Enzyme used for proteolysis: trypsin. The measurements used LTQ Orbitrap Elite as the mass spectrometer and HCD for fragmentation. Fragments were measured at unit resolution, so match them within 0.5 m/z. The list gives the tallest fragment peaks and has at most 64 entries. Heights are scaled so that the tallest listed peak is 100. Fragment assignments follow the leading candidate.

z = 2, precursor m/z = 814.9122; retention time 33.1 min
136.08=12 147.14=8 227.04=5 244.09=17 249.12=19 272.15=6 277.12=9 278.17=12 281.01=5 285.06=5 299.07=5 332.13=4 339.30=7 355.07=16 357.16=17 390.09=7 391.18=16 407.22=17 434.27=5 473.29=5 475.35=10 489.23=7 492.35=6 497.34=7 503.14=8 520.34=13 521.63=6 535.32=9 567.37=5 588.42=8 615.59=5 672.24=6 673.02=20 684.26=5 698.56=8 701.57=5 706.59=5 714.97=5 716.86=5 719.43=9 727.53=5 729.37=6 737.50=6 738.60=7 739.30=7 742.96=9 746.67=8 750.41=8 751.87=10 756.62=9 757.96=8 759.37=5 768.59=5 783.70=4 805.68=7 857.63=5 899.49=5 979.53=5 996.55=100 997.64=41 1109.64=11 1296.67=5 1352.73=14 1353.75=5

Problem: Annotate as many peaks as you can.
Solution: 147.14 y1+ +K; 434.27 y4+ +SSL; 535.32 y5+ +T; 698.56 y6+ +Y; 899.49 y8+ +NS; 996.55 y9+ +P; 1109.64 y10+ +L; 1352.73 y12+ +NE; 277.12 b2+ +IY; 391.18 b3+ +N; 520.34 b4+ +E; 979.53 y9-NH3+; 503.14 b4-NH3+; 249.12 a2+; 492.35 a4+; 136.08 imm Y; 997.64 y9+ isotope; 1353.75 y12+ isotope

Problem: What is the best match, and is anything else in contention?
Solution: IYNELPNSYTSSLK (prob. 0.99)

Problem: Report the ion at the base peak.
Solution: The identity of the m/z 996.55 peak is y9+: the last 9 residues (PNSYTSSLK), charge 1+.

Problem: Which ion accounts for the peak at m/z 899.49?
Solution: The peak at m/z 899.49 is assigned to y8+, which represents the last 8 residues (NSYTSSLK), charge 1+.